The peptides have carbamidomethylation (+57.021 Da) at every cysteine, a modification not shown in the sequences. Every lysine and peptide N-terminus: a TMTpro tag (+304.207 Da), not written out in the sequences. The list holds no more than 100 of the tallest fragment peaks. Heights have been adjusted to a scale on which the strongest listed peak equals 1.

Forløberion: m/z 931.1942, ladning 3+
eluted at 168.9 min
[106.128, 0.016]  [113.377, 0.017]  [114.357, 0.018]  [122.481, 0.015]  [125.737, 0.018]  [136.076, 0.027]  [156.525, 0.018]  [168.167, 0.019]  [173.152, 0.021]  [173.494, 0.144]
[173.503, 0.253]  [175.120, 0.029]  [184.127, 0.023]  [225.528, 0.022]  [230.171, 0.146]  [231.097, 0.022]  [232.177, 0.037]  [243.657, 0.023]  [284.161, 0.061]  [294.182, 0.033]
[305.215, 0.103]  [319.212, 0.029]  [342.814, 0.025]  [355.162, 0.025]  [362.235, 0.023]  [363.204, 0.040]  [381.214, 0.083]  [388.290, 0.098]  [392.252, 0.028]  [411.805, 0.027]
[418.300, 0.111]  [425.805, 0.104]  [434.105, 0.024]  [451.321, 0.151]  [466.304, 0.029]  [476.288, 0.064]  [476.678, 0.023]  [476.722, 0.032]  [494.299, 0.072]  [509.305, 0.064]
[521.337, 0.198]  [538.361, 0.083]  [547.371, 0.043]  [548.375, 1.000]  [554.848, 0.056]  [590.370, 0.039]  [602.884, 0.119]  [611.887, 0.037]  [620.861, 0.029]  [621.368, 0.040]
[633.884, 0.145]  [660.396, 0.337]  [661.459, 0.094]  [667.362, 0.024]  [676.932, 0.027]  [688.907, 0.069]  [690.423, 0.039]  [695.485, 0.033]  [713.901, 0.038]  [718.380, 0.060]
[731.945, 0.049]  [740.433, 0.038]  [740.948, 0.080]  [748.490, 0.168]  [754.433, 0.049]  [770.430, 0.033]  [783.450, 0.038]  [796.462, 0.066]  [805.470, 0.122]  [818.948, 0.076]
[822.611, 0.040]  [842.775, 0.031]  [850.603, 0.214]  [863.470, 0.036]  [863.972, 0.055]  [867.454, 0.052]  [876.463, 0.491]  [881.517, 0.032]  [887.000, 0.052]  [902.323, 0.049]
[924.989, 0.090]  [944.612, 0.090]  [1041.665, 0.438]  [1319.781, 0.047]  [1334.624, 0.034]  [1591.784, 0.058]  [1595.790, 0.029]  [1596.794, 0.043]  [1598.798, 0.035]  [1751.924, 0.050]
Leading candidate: LKPQENGMEDPPVSLPK (90%)
Modifications: only the fixed ones | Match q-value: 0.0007 | From protein: Nucleolar protein 56 (Nop56, Q9D6Z1) | Location: 484-500
Peak annotations: 451.321 y1 +K | 548.375 y2 +P | 661.459 y3 +L | 748.490 y4 +S | 944.612 y6 +PV | 1041.665 y7 +P | 521.337 y7(2+) | 418.300 b1 +L | 850.603 b2 +K | 425.805 b2(2+) | 538.361 b4(2+) +PQ | 602.884 b5(2+) +E | 867.454 b10-NH3(2+) | 822.611 a2 | 284.161 internal-PVS | 294.182 internal-PPV | 355.162 internal-PQE | 381.214 internal-PPVS | 494.299 internal-PPVSL | 305.215 whole tag

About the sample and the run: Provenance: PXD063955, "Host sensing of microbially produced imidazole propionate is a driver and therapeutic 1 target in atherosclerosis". The sample analysed here came from Mus musculus. Enzyme: trypsin. The mass spectrometer used was Orbitrap Fusion, with HCD as the fragmentation method.